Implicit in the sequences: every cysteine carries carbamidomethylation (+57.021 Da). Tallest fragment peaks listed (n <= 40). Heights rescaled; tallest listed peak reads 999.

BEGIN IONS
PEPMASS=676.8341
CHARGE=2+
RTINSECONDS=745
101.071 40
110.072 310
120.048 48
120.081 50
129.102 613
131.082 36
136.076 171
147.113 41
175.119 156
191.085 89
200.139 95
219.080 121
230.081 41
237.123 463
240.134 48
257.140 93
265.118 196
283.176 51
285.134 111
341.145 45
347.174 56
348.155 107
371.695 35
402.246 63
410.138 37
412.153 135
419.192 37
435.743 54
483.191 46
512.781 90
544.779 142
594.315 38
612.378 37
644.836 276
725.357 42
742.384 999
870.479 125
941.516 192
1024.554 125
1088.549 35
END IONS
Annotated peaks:
175.119 y1 +R
402.246 y3 +VQ
742.384 y6 +PNE
371.695 y6++
870.479 y7 +K
435.743 y7++
941.516 y8 +A
1088.549 y9 +M[Oxidation]
544.779 y9++
265.118 b2 +TY
412.153 b3 +M[Oxidation]
483.191 b4 +A
725.357 y6-NH3
1024.554 y9-CH4SO
512.781 y9-CH4SO++
348.155 b3-CH4SO
419.192 b4-CH4SO
237.123 a2
644.836 parent-CH4SO++
191.085 internal M[Oxidation]A-CO
200.139 internal AK
219.080 internal M[Oxidation]A
341.145 internal PNE
347.174 internal M[Oxidation]AK
101.071 immonium Q
136.076 immonium Y
Best candidate: TYM[Oxidation]AKPNEVQR
Estimated probability: 0.99
Modifications: oxidation on M3; Theoretical neutral mass: 1351.6554 Da; Share of listed intensity explained: 72%; Bonds covered: 6 of 10; Protein match: Large ribosomal subunit protein uL13 (rplM, A3DGC5); Residues: 4-14; Organism: Acetivibrio thermocellus; Order taken from the database: T1-Y2, P6-E8, V9-Q10

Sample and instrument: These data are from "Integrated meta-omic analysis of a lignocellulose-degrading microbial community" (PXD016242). Conditions of this sample: organism: SEM1b microbial consortium (Ruminiclostridium thermocellum, Coprothermobacter proteolyticus, Methanothermobacter thermautotrophicus and others); material: cells from culture; medium: spruce cellulose medium; time: 13 h. Cleavage enzyme: trypsin. Which instrument and fragmentation? Q Exactive and HCD.